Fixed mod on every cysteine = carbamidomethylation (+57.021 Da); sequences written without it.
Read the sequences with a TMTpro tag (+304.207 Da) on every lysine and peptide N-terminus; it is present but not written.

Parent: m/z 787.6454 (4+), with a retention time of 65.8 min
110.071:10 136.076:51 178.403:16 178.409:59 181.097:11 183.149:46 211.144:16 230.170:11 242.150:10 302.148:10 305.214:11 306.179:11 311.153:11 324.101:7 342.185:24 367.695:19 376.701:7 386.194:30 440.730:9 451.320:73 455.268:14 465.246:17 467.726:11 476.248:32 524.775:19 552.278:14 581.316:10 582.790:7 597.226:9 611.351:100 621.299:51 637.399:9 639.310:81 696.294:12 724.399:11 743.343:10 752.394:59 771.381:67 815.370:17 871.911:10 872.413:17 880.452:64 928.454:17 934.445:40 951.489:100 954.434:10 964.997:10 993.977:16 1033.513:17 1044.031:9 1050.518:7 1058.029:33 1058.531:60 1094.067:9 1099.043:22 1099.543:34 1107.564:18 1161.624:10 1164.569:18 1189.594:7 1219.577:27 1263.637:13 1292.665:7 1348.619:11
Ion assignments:
110.071,immonium H
136.076,immonium Y
183.149,internal-PI-28
211.144,internal-PI
242.150,internal-LQ
305.214,whole tag
306.179,y2^2
324.101,internal-YC
342.185,internal-PIM
386.194,y3^2
451.320,y1
455.268,internal-PIML
465.246,b1
467.726,y4^2
552.278,b2
611.351,y2
621.299,b3-18
639.310,b3
724.399,a4
743.343,y9^2
752.394,b4
771.381,y3
815.370,y11^2
871.911,y12^2
872.413,y12^2 isotope
880.452,b5
928.454,y13^2
934.445,y4
951.489,b6
964.997,b15^2
993.977,y14^2
1033.513,y5
1050.518,y15^2
1058.029,b17^2
1058.531,b17^2 isotope
1099.043,y16^2
1099.543,y16^2 isotope
1107.564,b18^2
1161.624,b8
1189.594,y18-18^2
1219.577,y7
1292.665,b9
1348.619,y8
Possible identities:
1. CSSLQAPIMLLSGHEGEVYCCK, probability 99%
Mods: only the fixed ones; Monoisotopic mass: 3146.5518 Da; Explained intensity: 80%; Organism: Homo sapiens; Precursor neutral mass: 3146.552 Da; Order not shown by the fragments: S12-G13, G16-E17

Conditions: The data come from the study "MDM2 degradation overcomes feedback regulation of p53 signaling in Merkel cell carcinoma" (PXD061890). The sample was obtained from Homo sapiens. The study tests whether degrading MDM2 (KTX-049, KT-253) activates p53 more potently than inhibiting it (DS-3032) in Merkel cell carcinoma. In this dataset, virus-positive MCC cell lines MKL-1 and WaGa were treated in triplicate with DMSO, KTX-049 or DS-3032 for 1 or 24 h. Their proteomes were profiled by TMT multiplexing, with each run being one fraction of a cell-line plex. Enzyme used for proteolysis: trypsin. The fragmentation method was HCD, and the measurements were made on Orbitrap Fusion Lumos.